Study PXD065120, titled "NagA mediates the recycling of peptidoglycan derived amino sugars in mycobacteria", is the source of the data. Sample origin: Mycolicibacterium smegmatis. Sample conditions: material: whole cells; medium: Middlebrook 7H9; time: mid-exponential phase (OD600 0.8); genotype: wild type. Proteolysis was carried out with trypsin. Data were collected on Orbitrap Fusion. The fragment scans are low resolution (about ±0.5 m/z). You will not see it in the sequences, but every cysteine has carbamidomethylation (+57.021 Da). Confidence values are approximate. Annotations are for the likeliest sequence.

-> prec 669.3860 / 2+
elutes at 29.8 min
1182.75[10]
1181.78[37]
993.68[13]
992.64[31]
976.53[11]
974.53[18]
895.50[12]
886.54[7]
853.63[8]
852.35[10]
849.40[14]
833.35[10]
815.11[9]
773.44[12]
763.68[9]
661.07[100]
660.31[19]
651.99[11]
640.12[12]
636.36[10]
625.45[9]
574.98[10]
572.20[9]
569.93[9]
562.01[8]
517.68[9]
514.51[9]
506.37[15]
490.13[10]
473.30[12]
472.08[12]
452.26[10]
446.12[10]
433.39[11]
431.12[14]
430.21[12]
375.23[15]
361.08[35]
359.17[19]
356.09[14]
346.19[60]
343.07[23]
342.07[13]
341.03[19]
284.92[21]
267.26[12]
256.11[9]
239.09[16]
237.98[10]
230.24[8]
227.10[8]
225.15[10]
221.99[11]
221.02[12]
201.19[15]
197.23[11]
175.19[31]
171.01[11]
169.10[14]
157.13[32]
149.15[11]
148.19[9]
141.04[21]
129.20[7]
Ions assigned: 175.19 -> y1 +R | 346.19 -> y3 +NG | 773.44 -> y7 | 886.54 -> y8 +I | 1181.78 -> y11 +PVV | 452.26 -> b4 | 763.68 -> b7 +IVV | 992.64 -> b9 +ND | 157.13 -> y1-H2O | 974.53 -> b9-H2O | 129.20 -> a1 | 660.31 -> parent-H2O++ | 993.68 -> b9 iso1 | 1182.75 -> y11 iso1
Candidates:
1. RPVVIVVNDNGR (confidence 99%)
Chemical formula: C57H100N20O17
Precursor error: -0.1 ppm
Share of listed intensity explained: 29%
Order not shown by the fragments: P2-V4, N8-D9, N10-G11